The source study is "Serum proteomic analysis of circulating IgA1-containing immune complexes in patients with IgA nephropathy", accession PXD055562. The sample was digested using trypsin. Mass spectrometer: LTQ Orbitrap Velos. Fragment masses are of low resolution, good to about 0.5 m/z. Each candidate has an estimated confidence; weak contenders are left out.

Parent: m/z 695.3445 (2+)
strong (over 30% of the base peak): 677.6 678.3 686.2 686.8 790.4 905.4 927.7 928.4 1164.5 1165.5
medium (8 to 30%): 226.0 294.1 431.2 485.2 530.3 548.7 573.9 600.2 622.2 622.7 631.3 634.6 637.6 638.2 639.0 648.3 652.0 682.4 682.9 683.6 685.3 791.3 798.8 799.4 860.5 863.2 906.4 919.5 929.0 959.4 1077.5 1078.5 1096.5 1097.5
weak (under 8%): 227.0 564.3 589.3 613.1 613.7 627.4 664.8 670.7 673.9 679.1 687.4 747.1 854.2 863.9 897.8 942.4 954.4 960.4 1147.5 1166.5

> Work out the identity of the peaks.
* 294.1 = y2 +FK
* 431.2 = y3 +H
* 530.3 = y4 +V
* 790.4 = y6 +LF
* 905.4 = y7 +D
* 1077.5 = y9 +GD
* 1164.5 = y10 +S
* 226.0 = b2 +PQ
* 485.2 = b5 +SGD
* 600.2 = b6 +D
* 860.5 = b8 +LF
* 959.4 = b9 +V
* 1096.5 = b10 +H
* 548.7 = b10²⁺
* 1147.5 = y10-NH3
* 573.9 = y10-H2O²⁺
* 942.4 = b9-NH3
* 685.3 = a7
* 686.2 = precursor-H2O²⁺
* 791.3 = y6 iso1
* 906.4 = y7 iso1
* 960.4 = b9 iso1
* 1097.5 = b10 iso1
* 1165.5 = y10 iso1

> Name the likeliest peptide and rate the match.
PQSGDDLFVHFK - very high

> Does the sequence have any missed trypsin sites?
Missed sites: 0.

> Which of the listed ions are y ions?
y2, y3, y4, y6, y7, y9 and y10.